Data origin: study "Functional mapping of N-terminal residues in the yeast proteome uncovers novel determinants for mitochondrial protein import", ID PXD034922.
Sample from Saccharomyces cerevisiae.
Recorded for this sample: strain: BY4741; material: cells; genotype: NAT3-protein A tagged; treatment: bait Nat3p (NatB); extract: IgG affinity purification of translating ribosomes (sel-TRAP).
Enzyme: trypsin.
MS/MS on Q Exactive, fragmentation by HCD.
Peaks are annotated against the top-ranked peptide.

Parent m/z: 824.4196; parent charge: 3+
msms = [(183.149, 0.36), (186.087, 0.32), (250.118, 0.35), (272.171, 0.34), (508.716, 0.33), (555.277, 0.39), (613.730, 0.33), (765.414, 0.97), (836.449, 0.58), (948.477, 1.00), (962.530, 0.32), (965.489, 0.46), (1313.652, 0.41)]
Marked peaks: 555.28 y5, 765.41 y7 +PI, 836.45 y8 +A, 965.49 y9 +E, 948.48 b8, 186.09 internal-AN
Sequences that fit: {"KLNYSVQDPIANYEAPITSGYK": "very likely"}
PTMs: none
Elemental formula: C112H171N27O36
Calculated monoisotopic mass: 2470.2380 Da
Precursor mass error: -0.4 ppm
Share of listed intensity explained: 60%
Organism: Saccharomyces cerevisiae